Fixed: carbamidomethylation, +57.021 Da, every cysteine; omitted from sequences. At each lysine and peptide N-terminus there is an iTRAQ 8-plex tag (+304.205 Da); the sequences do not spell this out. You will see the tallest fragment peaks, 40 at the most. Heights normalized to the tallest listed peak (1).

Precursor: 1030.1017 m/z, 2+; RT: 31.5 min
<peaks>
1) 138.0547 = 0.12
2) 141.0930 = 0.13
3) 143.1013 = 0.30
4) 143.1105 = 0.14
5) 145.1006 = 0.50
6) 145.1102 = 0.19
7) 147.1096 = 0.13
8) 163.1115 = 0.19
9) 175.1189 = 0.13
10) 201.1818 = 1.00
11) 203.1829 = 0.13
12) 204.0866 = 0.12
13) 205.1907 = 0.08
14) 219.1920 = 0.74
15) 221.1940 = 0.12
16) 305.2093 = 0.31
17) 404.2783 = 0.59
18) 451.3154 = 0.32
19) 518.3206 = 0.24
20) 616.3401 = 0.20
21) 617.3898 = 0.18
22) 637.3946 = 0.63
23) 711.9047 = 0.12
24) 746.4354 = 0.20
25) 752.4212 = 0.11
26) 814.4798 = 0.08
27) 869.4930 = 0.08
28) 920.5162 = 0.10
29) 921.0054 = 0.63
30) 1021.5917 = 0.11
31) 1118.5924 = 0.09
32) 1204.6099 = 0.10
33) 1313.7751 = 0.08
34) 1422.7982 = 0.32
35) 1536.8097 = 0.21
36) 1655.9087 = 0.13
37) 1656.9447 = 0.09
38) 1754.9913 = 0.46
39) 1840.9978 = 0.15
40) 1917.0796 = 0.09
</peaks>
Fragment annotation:
y1 451.3154
y2 637.3946
y3 752.4212
y5 1313.7751
y8 1655.9087
b1 404.2783
b2 518.3206
b3 617.3898
b4 746.4354
b7 1422.7982
b7²⁺ 711.9047
p-NH3²⁺ 1021.5917
cleaved tag 305.2093
Hits:
#1 VNVEKEDWK | high
PTMs: only the fixed ones
Chemical formula: C72[13C]21H151N22[15N]3O26
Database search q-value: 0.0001
Measured neutral mass: 2058.189 Da
Cleavage: one end was not made by the enzyme
Residues whose order the peaks leave open: K5-E6

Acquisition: The material is from Penaeus vannamei. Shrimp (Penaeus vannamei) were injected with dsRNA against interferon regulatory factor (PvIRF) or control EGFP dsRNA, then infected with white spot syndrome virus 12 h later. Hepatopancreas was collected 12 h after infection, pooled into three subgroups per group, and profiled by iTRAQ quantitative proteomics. Proteolysis: trypsin. The data come from Q Exactive HF.